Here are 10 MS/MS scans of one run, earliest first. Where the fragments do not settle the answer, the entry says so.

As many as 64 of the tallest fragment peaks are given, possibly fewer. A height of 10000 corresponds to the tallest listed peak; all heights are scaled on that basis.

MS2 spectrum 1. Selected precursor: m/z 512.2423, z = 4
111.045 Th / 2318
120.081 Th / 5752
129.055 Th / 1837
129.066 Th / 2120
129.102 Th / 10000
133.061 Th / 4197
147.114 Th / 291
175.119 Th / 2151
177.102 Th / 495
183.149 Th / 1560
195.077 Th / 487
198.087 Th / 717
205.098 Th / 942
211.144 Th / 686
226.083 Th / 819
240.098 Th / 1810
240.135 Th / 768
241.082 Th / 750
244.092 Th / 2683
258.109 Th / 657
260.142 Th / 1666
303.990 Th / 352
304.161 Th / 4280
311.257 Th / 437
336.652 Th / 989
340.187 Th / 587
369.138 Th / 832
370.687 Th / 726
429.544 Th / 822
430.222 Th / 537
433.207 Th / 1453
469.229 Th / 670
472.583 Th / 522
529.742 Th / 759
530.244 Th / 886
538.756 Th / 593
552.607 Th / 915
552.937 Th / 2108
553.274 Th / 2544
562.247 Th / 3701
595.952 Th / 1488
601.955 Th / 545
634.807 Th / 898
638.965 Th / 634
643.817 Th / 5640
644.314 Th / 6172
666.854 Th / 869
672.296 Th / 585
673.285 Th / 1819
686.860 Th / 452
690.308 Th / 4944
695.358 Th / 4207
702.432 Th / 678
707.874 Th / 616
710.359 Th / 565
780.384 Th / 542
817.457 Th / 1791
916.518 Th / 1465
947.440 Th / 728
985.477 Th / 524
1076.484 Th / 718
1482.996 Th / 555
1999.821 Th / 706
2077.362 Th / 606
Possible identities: {"N[+0.9840]QEQMKPLEEKQEEER": "75%", "NQ[+0.9840]EQMKPLEEKQEEER": "20%"}
Too few site-determining ions to place the modification firmly.
Ion assignments (best match):
mz,ion
175.119,y1
226.083,b2-H2O
244.092,b2
304.161,y2
336.652,y5-H2O 2+
340.187,internal PLE
429.544,y10 3+
433.207,y3
469.229,internal PLEE
529.742,y8-H2O 2+
530.244,y8-H2O 2+ isotope
538.756,y8 2+
562.247,y4
634.807,y10-H2O 2+
643.817,y10 2+
644.314,y15 3+
672.296,y5-H2O
673.285,y5-NH3
690.308,y5
707.874,y11 2+
947.440,y7
1076.484,y8

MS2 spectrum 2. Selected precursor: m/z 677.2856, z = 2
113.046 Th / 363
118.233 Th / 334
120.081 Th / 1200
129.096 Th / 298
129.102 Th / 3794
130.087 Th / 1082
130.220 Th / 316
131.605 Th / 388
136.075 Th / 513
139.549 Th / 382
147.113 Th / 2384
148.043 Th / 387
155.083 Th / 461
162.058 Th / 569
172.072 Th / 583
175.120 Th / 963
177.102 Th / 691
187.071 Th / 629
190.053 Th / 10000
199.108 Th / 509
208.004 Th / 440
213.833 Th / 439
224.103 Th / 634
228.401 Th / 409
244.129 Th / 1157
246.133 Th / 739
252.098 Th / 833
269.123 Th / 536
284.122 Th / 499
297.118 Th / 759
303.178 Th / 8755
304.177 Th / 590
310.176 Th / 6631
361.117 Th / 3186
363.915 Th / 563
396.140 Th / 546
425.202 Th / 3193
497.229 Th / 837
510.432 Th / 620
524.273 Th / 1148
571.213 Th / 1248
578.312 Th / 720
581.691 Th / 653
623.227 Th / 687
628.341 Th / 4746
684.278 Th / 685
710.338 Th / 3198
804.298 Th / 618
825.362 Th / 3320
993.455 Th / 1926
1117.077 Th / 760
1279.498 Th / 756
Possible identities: {"[+42.0106]-M[+15.9949]NGPADGEVDYK": "99%"}
Backbone bonds with an ion: 8 of 11
Ion assignments:
mz,ion
129.102,y1-H2O
130.087,y1-NH3
136.075,imm Y
147.113,y1
155.083,internal GP
162.058,a1
172.072,internal NG
187.071,internal AD
190.053,b1
269.123,internal NGP
284.122,internal PAD
297.118,b3-CH4SO
310.176,y2
361.117,b3
425.202,y3
497.229,y9 2+
524.273,y4
710.338,y6
825.362,y7
993.455,y9

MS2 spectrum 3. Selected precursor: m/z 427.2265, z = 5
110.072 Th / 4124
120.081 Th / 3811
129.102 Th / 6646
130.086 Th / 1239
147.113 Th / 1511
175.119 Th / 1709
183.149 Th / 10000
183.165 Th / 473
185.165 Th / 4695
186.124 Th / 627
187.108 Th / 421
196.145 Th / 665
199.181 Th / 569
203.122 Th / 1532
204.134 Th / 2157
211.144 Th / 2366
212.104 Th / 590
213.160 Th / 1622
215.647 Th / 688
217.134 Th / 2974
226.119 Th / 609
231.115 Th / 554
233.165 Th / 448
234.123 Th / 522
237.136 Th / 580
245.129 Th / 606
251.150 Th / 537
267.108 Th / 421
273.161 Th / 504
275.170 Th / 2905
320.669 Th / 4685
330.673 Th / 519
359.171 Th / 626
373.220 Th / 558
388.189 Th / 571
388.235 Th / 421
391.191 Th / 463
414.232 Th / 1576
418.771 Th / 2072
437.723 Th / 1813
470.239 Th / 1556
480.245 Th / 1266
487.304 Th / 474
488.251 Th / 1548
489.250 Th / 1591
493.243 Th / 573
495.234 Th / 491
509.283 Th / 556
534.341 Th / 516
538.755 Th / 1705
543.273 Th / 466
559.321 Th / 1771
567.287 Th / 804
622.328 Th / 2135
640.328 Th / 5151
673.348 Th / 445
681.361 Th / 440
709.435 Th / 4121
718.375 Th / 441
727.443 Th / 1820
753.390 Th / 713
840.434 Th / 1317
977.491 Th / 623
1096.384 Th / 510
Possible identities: {"PLPFKDPNFVHSGHGGAVAGK": "90%"}
Backbone bonds with an ion: 7 of 20
Ion assignments:
mz,ion
110.072,imm H
120.081,imm F
129.102,y1-H2O
130.086,y1-NH3
147.113,y1
183.149,a2
186.124,y2-H2O
187.108,y2-NH3
204.134,y2
211.144,b2
275.170,y3
359.171,internal PNF
373.220,internal PFK
480.245,y11-H2O 2+
488.251,internal PFKD
489.250,y11 2+
559.321,y7
681.361,b6-NH3
840.434,y10
977.491,y11

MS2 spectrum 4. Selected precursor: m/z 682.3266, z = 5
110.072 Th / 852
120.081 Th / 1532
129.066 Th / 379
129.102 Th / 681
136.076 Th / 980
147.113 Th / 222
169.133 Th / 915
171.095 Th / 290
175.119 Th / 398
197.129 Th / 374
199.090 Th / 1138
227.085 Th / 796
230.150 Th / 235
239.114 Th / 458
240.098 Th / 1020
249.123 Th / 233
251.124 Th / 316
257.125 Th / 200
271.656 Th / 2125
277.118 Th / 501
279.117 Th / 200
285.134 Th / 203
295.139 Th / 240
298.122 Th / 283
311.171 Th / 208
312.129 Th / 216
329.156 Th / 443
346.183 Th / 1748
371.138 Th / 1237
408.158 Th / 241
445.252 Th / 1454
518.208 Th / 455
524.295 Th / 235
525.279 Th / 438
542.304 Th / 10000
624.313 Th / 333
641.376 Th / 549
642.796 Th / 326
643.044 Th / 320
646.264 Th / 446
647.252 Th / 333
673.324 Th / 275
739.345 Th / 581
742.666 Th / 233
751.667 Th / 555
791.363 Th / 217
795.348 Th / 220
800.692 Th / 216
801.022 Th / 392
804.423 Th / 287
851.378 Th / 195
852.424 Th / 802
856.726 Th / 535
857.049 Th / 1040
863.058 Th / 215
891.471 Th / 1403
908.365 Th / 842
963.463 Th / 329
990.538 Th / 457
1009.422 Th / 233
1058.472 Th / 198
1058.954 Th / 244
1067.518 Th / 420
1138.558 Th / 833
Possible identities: {"QQMFEFDTKTSAKEEDAFHFVSYVPVNGR": "90%"}
Backbone bonds with an ion: 8 of 28
Ion assignments:
mz,ion
110.072,imm H
120.081,imm F
136.076,imm Y
169.133,internal VP-CO
175.119,y1
197.129,internal VP
230.150,internal TK
239.114,b2-H2O
240.098,b2-NH3
249.123,internal FE-CO
251.124,internal MF-CO
257.125,b2
271.656,y5 2+
277.118,internal FE
279.117,internal MF
285.134,internal FH
311.171,internal PVN
329.156,y3-NH3
346.183,y3
371.138,b3-NH3
408.158,internal MFE
445.252,y4
518.208,b4-NH3
525.279,y5-NH3
542.304,y5
641.376,y6
646.264,b5-H2O
647.252,b5-NH3
891.471,y8
908.365,b7-H2O
990.538,y9
1058.472,b18-H2O 2+
1058.954,b18-NH3 2+
1067.518,y19-H2O 2+

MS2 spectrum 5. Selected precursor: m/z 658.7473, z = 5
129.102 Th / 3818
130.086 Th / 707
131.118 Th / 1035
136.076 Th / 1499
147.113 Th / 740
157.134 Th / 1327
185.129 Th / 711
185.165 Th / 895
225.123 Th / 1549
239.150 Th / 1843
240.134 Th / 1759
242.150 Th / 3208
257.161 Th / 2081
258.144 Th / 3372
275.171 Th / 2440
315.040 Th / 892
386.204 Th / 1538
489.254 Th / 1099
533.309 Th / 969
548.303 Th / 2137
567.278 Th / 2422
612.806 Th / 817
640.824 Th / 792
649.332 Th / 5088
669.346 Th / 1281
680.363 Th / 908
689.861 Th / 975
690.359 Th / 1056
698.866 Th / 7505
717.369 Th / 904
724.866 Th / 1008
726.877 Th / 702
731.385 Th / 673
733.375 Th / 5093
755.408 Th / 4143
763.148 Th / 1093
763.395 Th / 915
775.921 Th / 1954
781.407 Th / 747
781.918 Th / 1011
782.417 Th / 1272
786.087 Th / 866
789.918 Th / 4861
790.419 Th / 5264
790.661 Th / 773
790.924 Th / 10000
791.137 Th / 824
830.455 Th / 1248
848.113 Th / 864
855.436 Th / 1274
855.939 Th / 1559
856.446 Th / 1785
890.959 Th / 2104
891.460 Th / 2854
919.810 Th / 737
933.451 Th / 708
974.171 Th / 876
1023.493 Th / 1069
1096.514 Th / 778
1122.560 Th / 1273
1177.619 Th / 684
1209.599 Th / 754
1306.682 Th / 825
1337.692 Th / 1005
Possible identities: {"IQKYSEGEIRFNLMAIVSDRKMIYEQK": "99%"}
Backbone bonds with an ion: 14 of 26
Ion assignments:
mz,ion
129.102,y1-H2O
130.086,y1-NH3
136.076,imm Y
147.113,y1
157.134,internal AI-CO
185.129,internal AI
225.123,b2-NH3
242.150,b2
257.161,y2-H2O
258.144,y2-NH3
275.171,y2
386.204,y3-H2O
489.254,b12 3+
533.309,b4
548.303,y8 2+
567.278,y4
640.824,y10-NH3 2+
649.332,y10 2+
680.363,y5
689.861,y11-H2O 2+
690.359,y11-NH3 2+
698.866,y11 2+
724.866,b12-NH3 2+
733.375,b12 2+
755.408,y12 2+
781.407,b13-NH3 2+
781.918,y13-H2O 2+
782.417,y13-NH3 2+
789.918,b13 2+
790.419,b13 2+ isotope
790.924,y13 2+
855.436,b14 2+
855.939,b14 2+ isotope
856.446,y14 2+
890.959,b15 2+
891.460,b15 2+ isotope
919.810,y23 3+
974.171,y24 3+

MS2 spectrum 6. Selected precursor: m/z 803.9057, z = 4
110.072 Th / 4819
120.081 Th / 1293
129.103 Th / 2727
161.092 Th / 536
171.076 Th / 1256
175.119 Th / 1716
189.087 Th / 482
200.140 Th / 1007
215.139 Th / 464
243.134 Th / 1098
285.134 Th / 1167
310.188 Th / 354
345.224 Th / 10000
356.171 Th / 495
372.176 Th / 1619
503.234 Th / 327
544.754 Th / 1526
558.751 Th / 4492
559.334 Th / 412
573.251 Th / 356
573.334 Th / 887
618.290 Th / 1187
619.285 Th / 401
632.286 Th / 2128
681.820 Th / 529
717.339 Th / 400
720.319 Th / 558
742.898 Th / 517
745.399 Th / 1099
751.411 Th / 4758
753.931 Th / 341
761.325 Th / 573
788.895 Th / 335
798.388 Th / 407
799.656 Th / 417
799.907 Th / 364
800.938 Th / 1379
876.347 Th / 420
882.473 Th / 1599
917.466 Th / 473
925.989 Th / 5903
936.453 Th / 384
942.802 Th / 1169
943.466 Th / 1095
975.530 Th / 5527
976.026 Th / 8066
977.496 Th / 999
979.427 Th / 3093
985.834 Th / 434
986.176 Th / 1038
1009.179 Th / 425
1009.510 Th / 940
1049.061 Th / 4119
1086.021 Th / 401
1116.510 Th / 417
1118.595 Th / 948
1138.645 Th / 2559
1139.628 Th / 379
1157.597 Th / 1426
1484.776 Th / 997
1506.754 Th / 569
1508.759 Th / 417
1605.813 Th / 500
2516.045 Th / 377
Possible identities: {"TSAKEEDAFHFVSYVPVNGRLYELDGLR": "90%"}
Backbone bonds with an ion: 12 of 27
Ion assignments:
mz,ion
110.072,imm H
120.081,imm F
161.092,a2
171.076,b2-H2O
175.119,y1
189.087,b2
200.140,internal AK
215.139,internal EL-CO
243.134,internal EL
285.134,internal FH
345.224,y3
356.171,internal AFH
558.751,b10 2+
573.334,y5
632.286,b11 2+
681.820,b12 2+
742.898,y13-NH3 2+
745.399,y19 3+
751.411,y13 2+
761.325,b7
799.656,precursor-NH3 4+
799.907,precursor-NH3 4+ isotope
800.938,y14 2+
882.473,y15 2+
917.466,y16-NH3 2+
925.989,y16 2+
975.530,y17 2+
976.026,y17 2+ isotope
979.427,b9
1049.061,y18 2+
1116.510,b10
1484.776,y13-NH3

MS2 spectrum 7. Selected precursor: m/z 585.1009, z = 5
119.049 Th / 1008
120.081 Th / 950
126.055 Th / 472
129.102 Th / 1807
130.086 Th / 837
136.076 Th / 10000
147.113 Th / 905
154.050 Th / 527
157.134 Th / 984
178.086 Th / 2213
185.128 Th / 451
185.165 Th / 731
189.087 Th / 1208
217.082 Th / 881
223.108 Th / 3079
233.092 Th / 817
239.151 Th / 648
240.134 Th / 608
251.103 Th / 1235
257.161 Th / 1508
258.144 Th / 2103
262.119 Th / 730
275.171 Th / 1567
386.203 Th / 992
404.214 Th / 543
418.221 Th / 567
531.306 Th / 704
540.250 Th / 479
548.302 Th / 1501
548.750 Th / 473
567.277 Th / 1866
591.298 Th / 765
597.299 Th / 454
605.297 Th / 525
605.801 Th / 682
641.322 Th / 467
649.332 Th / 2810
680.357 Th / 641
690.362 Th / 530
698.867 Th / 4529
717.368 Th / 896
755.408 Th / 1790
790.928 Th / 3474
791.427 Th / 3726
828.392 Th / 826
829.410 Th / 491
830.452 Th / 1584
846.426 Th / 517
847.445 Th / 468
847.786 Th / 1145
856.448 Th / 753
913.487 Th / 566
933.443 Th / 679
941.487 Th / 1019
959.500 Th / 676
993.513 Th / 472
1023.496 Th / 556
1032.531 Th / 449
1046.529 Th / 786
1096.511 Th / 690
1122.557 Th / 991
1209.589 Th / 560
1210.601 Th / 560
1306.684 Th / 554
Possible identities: {"YSEGEIRFNLMAIVSDRKMIYEQK via the M+1 peak": "90%"}
Backbone bonds with an ion: 14 of 23
Ion assignments:
mz,ion
120.081,imm F
129.102,y1-H2O
130.086,y1-NH3
136.076,imm Y
147.113,y1
157.134,internal AI-CO
185.128,internal AI
189.087,internal SE-CO
217.082,internal SE
223.108,a2
233.092,b2-H2O
251.103,b2
257.161,y2-H2O
258.144,y2-NH3
262.119,internal FN
275.171,y2
386.203,y3-H2O
404.214,y3
418.221,internal RFN
531.306,internal IRFN
548.302,y8 2+
567.277,y4
597.299,y9-NH3 2+
605.297,b10 2+
605.801,b10 2+ isotope
649.332,y10 2+
680.357,y5
698.867,y11 2+
755.408,y12 2+
790.928,y13 2+
791.427,y13 2+ isotope
847.445,y14-H2O 2+
847.786,y21 3+
856.448,y14 2+
1046.529,b18-H2O 2+
1096.511,b9
1209.589,b10
1210.601,b10 isotope

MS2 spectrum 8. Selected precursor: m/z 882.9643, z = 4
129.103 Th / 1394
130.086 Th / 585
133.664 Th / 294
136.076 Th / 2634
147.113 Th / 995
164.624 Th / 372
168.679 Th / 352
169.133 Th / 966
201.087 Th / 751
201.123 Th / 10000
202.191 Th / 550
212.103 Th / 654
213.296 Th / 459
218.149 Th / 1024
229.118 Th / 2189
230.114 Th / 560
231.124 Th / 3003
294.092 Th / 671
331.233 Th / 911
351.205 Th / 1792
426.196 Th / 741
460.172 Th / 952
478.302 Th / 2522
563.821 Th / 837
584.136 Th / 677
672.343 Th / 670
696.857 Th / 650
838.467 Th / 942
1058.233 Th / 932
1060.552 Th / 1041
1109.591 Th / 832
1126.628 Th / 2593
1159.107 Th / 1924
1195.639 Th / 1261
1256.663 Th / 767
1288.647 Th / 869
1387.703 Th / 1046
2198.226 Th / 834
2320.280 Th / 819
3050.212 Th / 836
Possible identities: {"DIQTNVYIKHPVSLEQYLMEGSYNKVFLAK via the M+1 peak": "60%"}
Ion assignments:
mz,ion
129.103,y1-H2O
130.086,y1-NH3
136.076,imm Y
147.113,y1
201.123,a2
212.103,internal QT-H2O
218.149,y2
229.118,b2
230.114,internal QT
331.233,y3
478.302,y4
563.821,y10 2+
1060.552,y18 2+
1109.591,y10-NH3
1126.628,y10

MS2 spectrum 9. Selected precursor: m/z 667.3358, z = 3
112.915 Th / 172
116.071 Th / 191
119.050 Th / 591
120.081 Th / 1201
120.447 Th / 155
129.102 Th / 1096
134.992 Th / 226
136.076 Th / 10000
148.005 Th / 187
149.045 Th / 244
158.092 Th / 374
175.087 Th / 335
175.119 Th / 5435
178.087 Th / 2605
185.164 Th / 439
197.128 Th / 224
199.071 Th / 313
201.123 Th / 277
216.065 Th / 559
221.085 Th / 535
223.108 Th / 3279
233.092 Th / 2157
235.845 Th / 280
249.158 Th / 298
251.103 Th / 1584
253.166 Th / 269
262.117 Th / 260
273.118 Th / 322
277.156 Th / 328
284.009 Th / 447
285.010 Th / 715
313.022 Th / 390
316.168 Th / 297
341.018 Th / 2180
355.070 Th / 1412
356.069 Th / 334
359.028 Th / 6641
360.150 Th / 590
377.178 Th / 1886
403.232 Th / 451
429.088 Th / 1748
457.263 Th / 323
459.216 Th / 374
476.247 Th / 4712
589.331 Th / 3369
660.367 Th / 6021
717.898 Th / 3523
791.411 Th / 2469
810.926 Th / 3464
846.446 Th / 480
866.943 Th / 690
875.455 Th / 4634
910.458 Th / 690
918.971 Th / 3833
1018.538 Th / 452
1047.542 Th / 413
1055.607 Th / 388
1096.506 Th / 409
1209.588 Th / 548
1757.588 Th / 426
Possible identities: {"YSEGEIRFNLMAIVSDR": "99%"}
Backbone bonds with an ion: 12 of 16
Ion assignments:
mz,ion
120.081,imm F
136.076,imm Y
158.092,y1-NH3
175.119,y1
223.108,a2
233.092,b2-H2O
251.103,b2
262.117,internal FN
273.118,y2-NH3
316.168,internal LMA
360.150,y3-NH3
377.178,y3
459.216,y4-NH3
476.247,y4
589.331,y5
660.367,y6
717.898,y12 2+
791.411,y7
810.926,y14 2+
866.943,y15-NH3 2+
875.455,y15 2+
910.458,y16-NH3 2+
918.971,y16 2+
1018.538,y9
1096.506,b9
1209.588,b10

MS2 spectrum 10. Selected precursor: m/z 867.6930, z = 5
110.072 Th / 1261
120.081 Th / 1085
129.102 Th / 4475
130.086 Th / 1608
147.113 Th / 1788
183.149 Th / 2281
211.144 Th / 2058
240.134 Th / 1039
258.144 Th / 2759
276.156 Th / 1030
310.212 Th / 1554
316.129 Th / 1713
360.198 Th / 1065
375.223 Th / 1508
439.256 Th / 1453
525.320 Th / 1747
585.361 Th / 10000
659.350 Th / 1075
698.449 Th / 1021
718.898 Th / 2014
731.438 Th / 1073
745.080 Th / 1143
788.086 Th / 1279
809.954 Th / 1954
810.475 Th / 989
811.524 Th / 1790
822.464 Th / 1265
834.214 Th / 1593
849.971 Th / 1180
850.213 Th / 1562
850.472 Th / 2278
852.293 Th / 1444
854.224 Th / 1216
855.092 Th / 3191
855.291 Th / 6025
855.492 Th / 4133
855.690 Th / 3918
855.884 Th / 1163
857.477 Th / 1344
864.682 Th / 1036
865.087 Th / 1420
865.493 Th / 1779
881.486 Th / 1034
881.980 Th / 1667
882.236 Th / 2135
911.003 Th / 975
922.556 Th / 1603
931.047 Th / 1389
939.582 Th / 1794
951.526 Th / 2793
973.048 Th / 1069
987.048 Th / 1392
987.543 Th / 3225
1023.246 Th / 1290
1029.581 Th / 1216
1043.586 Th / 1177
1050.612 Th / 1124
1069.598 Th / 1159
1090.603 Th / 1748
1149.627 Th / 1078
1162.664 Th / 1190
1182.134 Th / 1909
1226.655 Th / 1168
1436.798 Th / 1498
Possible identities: {"YKIENIRRKHNYLPFIM[+15.9949]ELLKTLAEHQQLIPLVEK": "90%"}
Backbone bonds with an ion: 12 of 34
Ion assignments:
mz,ion
110.072,imm H
120.081,imm F
129.102,y1-H2O
130.086,y1-NH3
147.113,y1
258.144,y2-H2O
276.156,y2
310.212,internal PLV
375.223,y3
439.256,internal PLVE
525.320,y9-H2O 2+
585.361,y5
698.449,y6
745.080,b17 3+
788.086,b18 3+
809.954,y14 2+
811.524,y7
865.493,y15-NH3 2+
922.556,y8-NH3
939.582,y8
987.048,b15 2+
987.543,b15 2+ isotope
1043.586,b16 2+
1050.612,y9-NH3

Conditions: Biological source: Homo sapiens. Enzyme: trypsin. MS2 fragmentation method: HCD.